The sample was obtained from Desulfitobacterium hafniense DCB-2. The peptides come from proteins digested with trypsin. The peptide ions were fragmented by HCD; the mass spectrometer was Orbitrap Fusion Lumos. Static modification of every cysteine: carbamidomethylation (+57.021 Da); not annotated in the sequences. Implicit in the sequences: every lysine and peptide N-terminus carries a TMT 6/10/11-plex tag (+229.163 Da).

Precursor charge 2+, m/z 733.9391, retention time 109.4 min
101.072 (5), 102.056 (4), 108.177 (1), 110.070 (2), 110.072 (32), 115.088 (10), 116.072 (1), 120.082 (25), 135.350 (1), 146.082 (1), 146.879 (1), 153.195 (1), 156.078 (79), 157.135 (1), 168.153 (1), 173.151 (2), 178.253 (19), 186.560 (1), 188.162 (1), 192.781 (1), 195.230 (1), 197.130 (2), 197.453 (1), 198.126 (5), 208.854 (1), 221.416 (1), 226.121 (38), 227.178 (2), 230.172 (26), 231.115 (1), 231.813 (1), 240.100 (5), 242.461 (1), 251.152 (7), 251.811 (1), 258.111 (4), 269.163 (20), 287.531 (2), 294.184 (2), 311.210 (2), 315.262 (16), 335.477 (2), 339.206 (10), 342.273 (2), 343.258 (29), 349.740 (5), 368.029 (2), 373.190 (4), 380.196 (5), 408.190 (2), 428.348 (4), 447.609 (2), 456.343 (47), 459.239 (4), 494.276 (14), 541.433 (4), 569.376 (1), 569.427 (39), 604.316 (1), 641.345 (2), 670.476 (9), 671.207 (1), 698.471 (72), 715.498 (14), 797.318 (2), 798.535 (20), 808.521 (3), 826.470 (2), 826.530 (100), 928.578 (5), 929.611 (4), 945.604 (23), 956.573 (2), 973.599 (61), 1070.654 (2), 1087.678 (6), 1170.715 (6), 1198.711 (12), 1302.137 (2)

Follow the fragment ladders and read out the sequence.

The neutral mass is 1465.864 Da for the 2+ precursor at m/z 733.9391.

y series | from C-terminus | start H2O + H+ (19.018):
y1 156.078: +137.060 = H
y2 269.163: +113.085 = L/I
y4 494.276: +225.113 = perhaps P + Q (order unknown)
y5 641.345: +147.069 = F
The gap from the last y ion to the whole peptide (MH+) is 825.53, which corresponds to a gap, left open

Starting from a proton (1.007), the b series reads from the N-terminus:
b1 343.258: +342.251 = L/I with the terminal +229.16
b2 456.343: +113.085 = L/I
b3 569.427: +113.084 = L/I
b4 698.471: +129.044 = E
b5 826.530: +128.059 = Q
b6 973.599: +147.069 = F
b7 1070.654: +97.055 = P
b8 1198.711: +128.057 = Q
Remaining mass between the last b ion and MH+ - H2O: 250.15 = perhaps H + L/I (order unknown)

ILLEQFPQIH, calculated mass 1465.850 Da, is the peptide that was matched. Caveat: nothing in these steps tells L from I.

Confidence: near certain, 99%
Peak assignments: {"101.072": "immonium Q", "102.056": "immonium E", "110.072": "immonium H", "120.082": "immonium F", "156.078": "y1", "198.126": "int PQ-CO", "226.121": "int PQ", "227.178": "int LL", "230.172": "tag ion", "240.100": "int EQ-H2O", "251.152": "y2-H2O", "258.111": "int EQ", "269.163": "y2", "315.262": "a1", "339.206": "int PQI", "343.258": "b1", "373.190": "int QFP", "380.196": "y3-NH3", "428.348": "a2", "456.343": "b2", "494.276": "y4", "541.433": "a3", "569.427": "b3", "641.345": "y5", "670.476": "a4", "698.471": "b4", "798.535": "a5", "808.521": "b5-H2O", "826.530": "b5", "945.604": "a6", "956.573": "b6-NH3", "973.599": "b6", "1070.654": "b7", "1170.715": "a8", "1198.711": "b8"}